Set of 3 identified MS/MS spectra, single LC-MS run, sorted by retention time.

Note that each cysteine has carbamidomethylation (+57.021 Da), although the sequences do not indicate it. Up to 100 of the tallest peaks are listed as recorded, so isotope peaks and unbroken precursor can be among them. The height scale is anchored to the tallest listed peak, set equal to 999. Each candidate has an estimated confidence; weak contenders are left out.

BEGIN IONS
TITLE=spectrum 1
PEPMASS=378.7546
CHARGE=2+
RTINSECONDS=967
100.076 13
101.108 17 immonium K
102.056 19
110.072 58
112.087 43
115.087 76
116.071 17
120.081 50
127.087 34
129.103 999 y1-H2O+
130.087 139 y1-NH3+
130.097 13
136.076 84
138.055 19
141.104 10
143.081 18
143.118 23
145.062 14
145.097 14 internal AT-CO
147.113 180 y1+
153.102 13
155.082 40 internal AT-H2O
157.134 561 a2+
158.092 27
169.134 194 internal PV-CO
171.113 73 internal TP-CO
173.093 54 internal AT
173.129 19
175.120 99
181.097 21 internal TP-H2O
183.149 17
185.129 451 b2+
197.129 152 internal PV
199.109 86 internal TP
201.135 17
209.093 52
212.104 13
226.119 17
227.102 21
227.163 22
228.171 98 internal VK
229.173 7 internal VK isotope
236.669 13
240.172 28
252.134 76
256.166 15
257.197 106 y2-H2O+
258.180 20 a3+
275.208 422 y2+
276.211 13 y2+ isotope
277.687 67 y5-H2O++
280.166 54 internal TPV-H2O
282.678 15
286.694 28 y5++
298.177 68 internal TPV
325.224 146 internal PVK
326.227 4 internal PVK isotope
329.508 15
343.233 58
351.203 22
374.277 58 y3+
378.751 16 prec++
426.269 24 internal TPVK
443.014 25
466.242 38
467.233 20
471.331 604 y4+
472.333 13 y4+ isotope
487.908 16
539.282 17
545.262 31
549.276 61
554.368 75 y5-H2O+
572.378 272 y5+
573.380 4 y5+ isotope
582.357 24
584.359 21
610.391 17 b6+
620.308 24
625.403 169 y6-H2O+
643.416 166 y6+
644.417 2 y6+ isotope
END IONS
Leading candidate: LATPVKK
Probability: 0.99
Other possibilities: -

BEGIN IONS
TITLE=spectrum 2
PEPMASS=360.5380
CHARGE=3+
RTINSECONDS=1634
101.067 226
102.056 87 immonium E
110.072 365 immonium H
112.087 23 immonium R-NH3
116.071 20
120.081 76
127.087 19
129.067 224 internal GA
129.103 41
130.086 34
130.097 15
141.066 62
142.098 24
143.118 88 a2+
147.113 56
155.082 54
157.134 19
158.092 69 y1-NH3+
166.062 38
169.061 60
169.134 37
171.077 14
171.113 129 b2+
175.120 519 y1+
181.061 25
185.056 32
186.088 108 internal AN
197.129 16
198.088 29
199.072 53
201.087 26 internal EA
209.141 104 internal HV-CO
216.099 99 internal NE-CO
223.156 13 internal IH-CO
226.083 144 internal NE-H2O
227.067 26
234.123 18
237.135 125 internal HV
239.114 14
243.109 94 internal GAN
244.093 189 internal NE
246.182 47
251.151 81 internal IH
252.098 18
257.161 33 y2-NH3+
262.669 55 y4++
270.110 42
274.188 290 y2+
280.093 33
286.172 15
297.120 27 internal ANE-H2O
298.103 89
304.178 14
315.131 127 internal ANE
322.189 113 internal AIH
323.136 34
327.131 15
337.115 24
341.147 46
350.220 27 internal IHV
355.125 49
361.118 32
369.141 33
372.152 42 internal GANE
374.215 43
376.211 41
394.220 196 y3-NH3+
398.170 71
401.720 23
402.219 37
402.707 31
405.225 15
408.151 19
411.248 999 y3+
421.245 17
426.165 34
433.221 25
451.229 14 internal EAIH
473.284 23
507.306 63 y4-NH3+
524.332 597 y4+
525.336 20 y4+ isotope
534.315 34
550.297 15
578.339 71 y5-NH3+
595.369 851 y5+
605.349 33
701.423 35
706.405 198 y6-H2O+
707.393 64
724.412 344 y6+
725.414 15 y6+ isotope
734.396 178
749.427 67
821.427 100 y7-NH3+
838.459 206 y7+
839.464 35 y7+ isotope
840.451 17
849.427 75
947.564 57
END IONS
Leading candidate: LGANEAIHVR
Probability: 0.99
Other possibilities: -

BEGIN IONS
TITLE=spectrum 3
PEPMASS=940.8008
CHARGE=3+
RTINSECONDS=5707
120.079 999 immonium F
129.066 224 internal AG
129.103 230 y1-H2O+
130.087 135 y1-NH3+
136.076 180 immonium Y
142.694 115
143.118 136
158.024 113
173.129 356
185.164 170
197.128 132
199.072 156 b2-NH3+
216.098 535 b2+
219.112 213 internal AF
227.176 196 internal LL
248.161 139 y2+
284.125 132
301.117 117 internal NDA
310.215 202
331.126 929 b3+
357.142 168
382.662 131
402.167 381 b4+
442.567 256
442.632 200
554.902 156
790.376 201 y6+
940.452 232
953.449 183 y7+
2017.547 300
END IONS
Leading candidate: TNDAFVLLTVAGSINSYTYHEFETK
Probability: 0.90
Other possibilities: -

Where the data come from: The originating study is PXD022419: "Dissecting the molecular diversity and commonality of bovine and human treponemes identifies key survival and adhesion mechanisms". Sample details: organism: Treponema sp. T19; material: cell pellet. Proteins were proteolysed with trypsin. Instrument | Q Exactive.